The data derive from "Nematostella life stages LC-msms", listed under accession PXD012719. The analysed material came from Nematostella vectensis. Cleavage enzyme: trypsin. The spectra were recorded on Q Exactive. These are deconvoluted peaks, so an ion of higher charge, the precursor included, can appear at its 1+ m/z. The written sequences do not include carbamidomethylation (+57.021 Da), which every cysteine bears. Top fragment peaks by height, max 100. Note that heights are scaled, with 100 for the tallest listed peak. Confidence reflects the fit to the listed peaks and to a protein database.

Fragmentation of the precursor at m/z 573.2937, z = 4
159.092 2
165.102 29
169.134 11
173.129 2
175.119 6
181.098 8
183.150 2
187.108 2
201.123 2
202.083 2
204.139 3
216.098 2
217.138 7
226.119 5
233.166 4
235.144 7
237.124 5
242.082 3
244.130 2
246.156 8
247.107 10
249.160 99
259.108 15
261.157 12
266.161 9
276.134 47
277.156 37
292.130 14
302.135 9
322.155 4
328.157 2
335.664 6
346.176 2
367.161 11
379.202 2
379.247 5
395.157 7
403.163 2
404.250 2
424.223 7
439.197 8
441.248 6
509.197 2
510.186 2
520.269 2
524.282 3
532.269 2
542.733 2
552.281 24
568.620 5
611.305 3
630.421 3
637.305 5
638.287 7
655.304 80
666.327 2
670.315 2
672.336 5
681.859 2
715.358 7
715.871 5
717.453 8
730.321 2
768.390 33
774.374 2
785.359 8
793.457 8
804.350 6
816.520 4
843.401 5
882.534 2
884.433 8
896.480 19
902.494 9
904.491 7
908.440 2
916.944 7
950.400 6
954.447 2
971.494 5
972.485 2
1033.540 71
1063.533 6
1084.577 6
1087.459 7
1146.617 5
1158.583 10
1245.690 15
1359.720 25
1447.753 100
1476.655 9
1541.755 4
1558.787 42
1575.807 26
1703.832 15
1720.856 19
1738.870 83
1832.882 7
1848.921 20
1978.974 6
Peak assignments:
y(2)	261.157
y(6)	655.304
y(6)++	328.157
y(7)	768.390
y(8)	896.480
y(9)	1033.540
y(10)	1146.617
y(11)	1245.690
y(13)	1447.753
y(14)	1575.807
y(15)	1738.870
b(2)	277.156
b(3)	424.223
b(4)	552.281
b(5)	715.358
b(6)	843.401
y(2)-NH3	244.130
y(6)-H2O	637.305
y(6)-NH3	638.287
y(13)-NH3++	715.871
y(14)-NH3	1558.787
y(15)-H2O	1720.856
y(16)-H2O	1848.921
b(18)-H2O++	1063.533
a(2)	249.160
int. QS	216.098
int. HK	266.161
int. FQ	276.134
int. QY	292.130
int. SDV	302.135
int. IHK	379.247
int. PN[Ammonia-loss]EA	395.157
int. FQY	439.197
int. PN[Ammonia-loss]EAN	509.197
Ranked matches: {"YIFQYQSDVIHKIPN[Ammonia-loss]EANK": 0.60, "YIFQYQSDVIHKIPNEAN[Ammonia-loss]K": 0.10}
Precursor neutral mass: 2289.146 Da